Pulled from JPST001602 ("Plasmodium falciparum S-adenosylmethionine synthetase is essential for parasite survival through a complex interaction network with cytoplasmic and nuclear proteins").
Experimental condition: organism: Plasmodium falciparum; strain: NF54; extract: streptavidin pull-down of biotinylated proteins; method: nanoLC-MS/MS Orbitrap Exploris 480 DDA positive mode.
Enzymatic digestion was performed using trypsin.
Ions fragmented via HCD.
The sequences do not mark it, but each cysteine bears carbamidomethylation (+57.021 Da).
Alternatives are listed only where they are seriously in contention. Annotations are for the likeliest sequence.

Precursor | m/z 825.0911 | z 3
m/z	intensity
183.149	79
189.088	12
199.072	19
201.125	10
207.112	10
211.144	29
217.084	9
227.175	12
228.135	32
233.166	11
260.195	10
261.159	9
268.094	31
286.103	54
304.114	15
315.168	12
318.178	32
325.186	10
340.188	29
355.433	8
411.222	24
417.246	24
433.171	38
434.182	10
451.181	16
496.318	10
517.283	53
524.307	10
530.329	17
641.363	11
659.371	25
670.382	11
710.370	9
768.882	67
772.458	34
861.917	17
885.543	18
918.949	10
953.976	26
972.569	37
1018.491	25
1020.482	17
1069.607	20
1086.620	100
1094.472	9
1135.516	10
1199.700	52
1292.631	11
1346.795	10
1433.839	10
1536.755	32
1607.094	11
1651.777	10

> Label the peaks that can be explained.
260.195 y2+ | 517.283 y4+ | 1292.631 y10+ | 1536.755 y12+ | 768.882 y12++ | 1651.777 y13+ | 861.917 y14++ | 953.976 y16++ | 1018.491 y17++ | 228.135 b2+ | 325.186 b3+ | 340.188 internal-PIE | 411.222 internal-PIEA | 524.307 internal-PIEAL

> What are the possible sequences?
LNPIEALADPFFDELRDPCIK
Match probability: 0.99
Could also be: none found
Probably mixed in: DTSFINSLIEIVGNK (2+, m/z 825.45): 217.084 b2+ | 261.159 y2+ | 304.114 b3+ | 318.178 y3+ | 417.246 y4+ | 451.181 b4+ | 530.329 y5+ | 659.371 y6+ | 772.458 y7+ | 885.543 y8+ | 972.569 y9+ | 1086.620 y10+ | 1199.700 y11+